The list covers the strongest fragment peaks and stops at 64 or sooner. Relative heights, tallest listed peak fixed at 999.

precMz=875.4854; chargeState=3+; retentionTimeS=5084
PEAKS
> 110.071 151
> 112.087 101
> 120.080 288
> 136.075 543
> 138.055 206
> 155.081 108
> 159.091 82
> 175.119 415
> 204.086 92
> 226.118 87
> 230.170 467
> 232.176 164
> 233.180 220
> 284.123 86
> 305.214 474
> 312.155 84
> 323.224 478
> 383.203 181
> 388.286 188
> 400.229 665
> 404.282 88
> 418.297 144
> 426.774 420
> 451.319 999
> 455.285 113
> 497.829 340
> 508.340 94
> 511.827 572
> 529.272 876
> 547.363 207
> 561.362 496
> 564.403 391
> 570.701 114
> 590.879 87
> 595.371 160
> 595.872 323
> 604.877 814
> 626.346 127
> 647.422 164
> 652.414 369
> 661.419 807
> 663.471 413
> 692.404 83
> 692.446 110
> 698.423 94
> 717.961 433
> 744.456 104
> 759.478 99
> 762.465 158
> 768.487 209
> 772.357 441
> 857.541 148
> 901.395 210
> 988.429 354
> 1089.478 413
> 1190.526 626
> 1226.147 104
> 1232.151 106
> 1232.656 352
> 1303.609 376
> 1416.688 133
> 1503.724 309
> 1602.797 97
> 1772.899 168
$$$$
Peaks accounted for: y1 at 175.12, y3 at 400.23, y4 at 529.27, y7 at 772.36, y8 at 901.40, y9 at 988.43, y10 at 1089.48, y11 at 1190.53, y12 at 1303.61, y13 at 1416.69, y14 at 1503.72, y15 at 1602.80, y17 at 1772.90, b2++ at 426.77, b3++ at 455.29, b4++ at 511.83, b5++ at 561.36, b6++ at 604.88, b7++ at 661.42, b8++ at 717.96, b9++ at 768.49, y3-NH3 at 383.20, b6-H2O++ at 595.87, b7-H2O++ at 652.41, b9-H2O++ at 759.48, int(PQ) at 226.12, imm(R-NH3) at 112.09, whole tag at 305.21
Peptide call: (tmtpro)-K(tmtpro)DGLVSLLTTSEGADEPQR
Assignment confidence: 0.99
Next best: nothing close
Theoretical neutral mass: 2623.4314 Da; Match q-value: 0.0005; Neutral mass: 2623.434 Da

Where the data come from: The sample under study is from Homo sapiens. The protease used was trypsin. Acquisition: HCD on Orbitrap Exploris 480.